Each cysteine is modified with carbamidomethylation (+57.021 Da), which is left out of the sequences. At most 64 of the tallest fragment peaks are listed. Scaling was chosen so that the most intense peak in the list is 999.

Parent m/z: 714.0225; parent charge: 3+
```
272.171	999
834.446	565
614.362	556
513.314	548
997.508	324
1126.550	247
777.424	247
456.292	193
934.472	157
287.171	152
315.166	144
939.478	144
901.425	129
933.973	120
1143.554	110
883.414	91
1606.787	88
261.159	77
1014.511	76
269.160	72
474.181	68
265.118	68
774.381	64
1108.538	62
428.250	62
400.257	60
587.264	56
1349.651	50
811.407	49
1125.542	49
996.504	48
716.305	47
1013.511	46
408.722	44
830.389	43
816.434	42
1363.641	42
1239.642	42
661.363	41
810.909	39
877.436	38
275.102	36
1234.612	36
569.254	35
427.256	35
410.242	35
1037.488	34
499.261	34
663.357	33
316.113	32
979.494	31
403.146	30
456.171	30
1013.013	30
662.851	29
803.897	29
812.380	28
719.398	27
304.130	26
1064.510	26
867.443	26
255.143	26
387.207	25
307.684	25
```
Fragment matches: 456.292 -> y4 | 513.314 -> y5 | 614.362 -> y6 | 307.684 -> y6^2 | 777.424 -> y7 | 834.446 -> y8 | 997.508 -> y9 | 499.261 -> y9^2 | 1126.550 -> y10 | 1239.642 -> y11 | 315.166 -> b4 | 428.250 -> b5 | 830.389 -> b9 | 901.425 -> b10 | 1014.511 -> b11 | 1143.554 -> b12 | 1363.641 -> b14 | 816.434 -> y8-18 | 408.722 -> y8-18^2 | 979.494 -> y9-18 | 1108.538 -> y10-18 | 410.242 -> b5-18 | 812.380 -> b9-18 | 883.414 -> b10-18 | 996.504 -> b11-18 | 1125.542 -> b12-18 | 287.171 -> a4 | 400.257 -> a5 | 265.118 -> internal YT | 316.113 -> internal AED | 403.146 -> internal SAED
Peptide: GTGVISAEDAIEYGYTGPALR - 99%
Modified residues: none
Calculated monoisotopic mass: 2139.0484 Da
Explained intensity: 61%
Bonds covered: 11 of 20
Protein match: NADH-quinone oxidoreductase subunit D (nuoD, Q1D8S7)
Location: 226-246
Taxon: Myxococcus xanthus
Measured neutral mass: 2139.046 Da

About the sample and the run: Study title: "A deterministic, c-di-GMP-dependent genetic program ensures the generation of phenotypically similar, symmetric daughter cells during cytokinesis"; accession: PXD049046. Taxonomy: Myxococcus xanthus. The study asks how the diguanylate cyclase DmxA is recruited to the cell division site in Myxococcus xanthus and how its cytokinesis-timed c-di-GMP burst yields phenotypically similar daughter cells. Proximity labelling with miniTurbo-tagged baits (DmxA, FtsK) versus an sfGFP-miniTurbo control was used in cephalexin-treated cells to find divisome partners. Sample conditions: material: cells; treatment: biotin 100 µM and cephalexin 35 µg/ml; time: 4 h; medium: 1% CTT liquid medium; extract: streptavidin enrichment of biotinylated proteins, on-bead tryptic digest. The digest was prepared with trypsin. The peptide ions were fragmented by HCD; the mass spectrometer was Orbitrap Exploris 480.